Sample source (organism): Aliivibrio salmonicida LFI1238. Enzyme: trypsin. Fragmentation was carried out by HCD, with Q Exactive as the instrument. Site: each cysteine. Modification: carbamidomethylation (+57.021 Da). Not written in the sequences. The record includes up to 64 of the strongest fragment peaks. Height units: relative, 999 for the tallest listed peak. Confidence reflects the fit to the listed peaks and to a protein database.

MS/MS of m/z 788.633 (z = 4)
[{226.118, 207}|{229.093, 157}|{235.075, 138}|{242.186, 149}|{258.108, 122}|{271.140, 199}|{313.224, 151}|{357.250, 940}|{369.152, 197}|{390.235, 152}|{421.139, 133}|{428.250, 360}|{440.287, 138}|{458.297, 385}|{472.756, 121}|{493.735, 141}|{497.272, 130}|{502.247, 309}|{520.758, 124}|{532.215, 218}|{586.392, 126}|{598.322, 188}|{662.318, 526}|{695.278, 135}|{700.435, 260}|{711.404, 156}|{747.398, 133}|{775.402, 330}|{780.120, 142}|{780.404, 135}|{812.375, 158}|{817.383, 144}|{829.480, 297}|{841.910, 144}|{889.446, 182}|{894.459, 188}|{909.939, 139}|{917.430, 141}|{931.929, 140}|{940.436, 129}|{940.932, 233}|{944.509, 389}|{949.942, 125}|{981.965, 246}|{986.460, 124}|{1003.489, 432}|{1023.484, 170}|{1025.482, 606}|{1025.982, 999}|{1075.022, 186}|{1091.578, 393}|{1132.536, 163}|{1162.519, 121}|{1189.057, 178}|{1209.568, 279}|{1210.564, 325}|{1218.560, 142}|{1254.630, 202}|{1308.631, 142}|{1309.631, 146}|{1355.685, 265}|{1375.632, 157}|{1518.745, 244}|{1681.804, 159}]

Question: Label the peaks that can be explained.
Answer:
m/z 357.250: y3 +PIK
m/z 458.297: y4 +T
m/z 586.392: y5 +K
m/z 700.435: y6 +N
m/z 829.480: y7 +E
m/z 944.509: y8 +D
m/z 472.756: y8 2+
m/z 1091.578: y9 +F
m/z 1254.630: y10 +Y
m/z 1355.685: y11 +T
m/z 1518.745: y12 +Y
m/z 1681.804: y13 +Y
m/z 909.939: y14 2+ +H
m/z 981.965: y16 2+ +GS
m/z 1025.482: y17 2+ +S
m/z 1075.022: y18 2+ +V
m/z 1189.057: y20 2+ +NN
m/z 242.186: b2 +KL
m/z 313.224: b3 +A
m/z 428.250: b4 +D
m/z 662.318: b6 +SM(ox)
m/z 775.402: b7 +I
m/z 889.446: b8 +N
m/z 1003.489: b9 +N
m/z 502.247: b9 2+
m/z 817.383: b15 2+
m/z 440.287: y4-H2O
m/z 497.272: b5-H2O
m/z 598.322: b6-CH4SO
m/z 711.404: b7-CH4SO
m/z 986.460: b9-NH3
m/z 493.735: b9-NH3 2+
m/z 940.436: b17-H2O 2+
m/z 940.932: b17-NH3 2+
m/z 229.093: internal-NN
m/z 235.075: internal-SM(ox)
m/z 369.152: internal-SGSH
m/z 421.139: internal-ADSM(ox)
m/z 1025.982: y17 2+ isotope

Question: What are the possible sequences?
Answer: KLADSM(ox)INNVSGSHYYTYFDENKTPIK
P(correct): 99%

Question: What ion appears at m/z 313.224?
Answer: At m/z 313.224: b3, corresponding to the first 3 residues (KLA), charge 1+.

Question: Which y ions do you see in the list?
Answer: y3, y4, y5, y6, y7, y8, y9, y10, y11, y12, y13, y14, y16, y17, y18 and y20.

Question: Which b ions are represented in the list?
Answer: b2, b3, b4, b6, b7, b8, b9 and b15.

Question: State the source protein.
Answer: Lipoprotein (VSAL_I1975, B6EH78), residues 74 to 100.